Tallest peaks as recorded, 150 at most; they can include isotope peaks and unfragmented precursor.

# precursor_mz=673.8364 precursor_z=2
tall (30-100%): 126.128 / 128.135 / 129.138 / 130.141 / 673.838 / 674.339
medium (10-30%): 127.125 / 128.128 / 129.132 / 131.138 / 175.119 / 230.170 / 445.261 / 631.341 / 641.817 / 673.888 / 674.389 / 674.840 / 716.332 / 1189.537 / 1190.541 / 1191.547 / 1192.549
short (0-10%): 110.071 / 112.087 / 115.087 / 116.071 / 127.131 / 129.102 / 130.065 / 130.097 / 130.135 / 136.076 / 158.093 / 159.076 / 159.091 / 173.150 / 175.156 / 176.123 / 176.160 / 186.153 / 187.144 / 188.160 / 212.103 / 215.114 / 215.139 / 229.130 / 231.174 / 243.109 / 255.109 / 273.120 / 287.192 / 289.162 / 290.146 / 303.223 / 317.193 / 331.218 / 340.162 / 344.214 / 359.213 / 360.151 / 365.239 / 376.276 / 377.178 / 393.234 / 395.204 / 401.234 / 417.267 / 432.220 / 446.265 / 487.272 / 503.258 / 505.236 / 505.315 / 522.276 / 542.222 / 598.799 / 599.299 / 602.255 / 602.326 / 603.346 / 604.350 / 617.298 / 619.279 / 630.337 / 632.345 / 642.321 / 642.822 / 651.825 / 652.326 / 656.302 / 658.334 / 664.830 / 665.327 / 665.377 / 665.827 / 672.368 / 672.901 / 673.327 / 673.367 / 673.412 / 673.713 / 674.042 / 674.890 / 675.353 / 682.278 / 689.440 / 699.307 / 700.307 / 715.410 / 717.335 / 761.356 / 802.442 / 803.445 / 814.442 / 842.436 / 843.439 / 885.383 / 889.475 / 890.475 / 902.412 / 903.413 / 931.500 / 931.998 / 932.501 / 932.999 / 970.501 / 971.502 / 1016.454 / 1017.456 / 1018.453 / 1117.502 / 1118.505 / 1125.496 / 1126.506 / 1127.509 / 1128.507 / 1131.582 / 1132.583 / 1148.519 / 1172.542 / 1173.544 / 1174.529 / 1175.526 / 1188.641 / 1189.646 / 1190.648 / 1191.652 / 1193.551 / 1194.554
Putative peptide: [+229.1629]-TNWPNQSDR [99%]
PTMs: a TMT 6/10/11-plex tag on the N-terminus | Elemental formula: C54[13C]4H88N17[15N]O19 | Calculated mass: 1345.6578 Da | Share of listed intensity explained: 68% | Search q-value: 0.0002 | Precursor neutral mass: 1345.658 Da | Order not shown by the fragments: none
Identified fragments:
112.087,immonium R-NH3
126.128,reporter ion
127.125,reporter ion
127.131,reporter ion
128.128,reporter ion
128.135,reporter ion
129.132,reporter ion
129.138,reporter ion
130.135,reporter ion
130.141,reporter ion
131.138,reporter ion
158.093,y1-NH3
159.091,immonium W
175.119,y1
176.123,y1 isotope
230.170,intact tag
231.174,intact tag isotope
273.120,y2-NH3
290.146,y2
303.223,a1
331.218,b1
340.162,internal PNQ
360.151,y3-NH3
377.178,y3
417.267,a2
445.261,b2
446.265,b2 isotope
505.236,y4
542.222,internal PNQSD
602.255,y5-NH3
603.346,a3
604.350,a3 isotope
619.279,y5
631.341,b3
632.345,b3 isotope
664.830,prec-H2O²⁺
665.327,prec-NH3²⁺
665.827,prec-NH3²⁺ isotope
673.838,prec²⁺
674.339,prec²⁺ isotope
674.840,prec²⁺ 2nd isotope
675.353,prec²⁺ 3rd isotope
699.307,y6-NH3
700.307,y6-NH3 isotope
716.332,y6
717.335,y6 isotope
814.442,a5
842.436,b5
843.439,b5 isotope
885.383,y7-NH3
902.412,y7
903.413,y7 isotope
970.501,b6
1016.454,y8
1017.456,y8 isotope
1018.453,y8 2nd isotope

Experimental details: Sampled organism(s): Synechococcus elongatus PCC 7942 = FACHB-805. Experimental condition: strain: PCC 7942; time: dawn; extract: soluble supernatant fraction. Digestion protease: trypsin. Peptides were fragmented with HCD and the spectra were recorded on Orbitrap Fusion Lumos.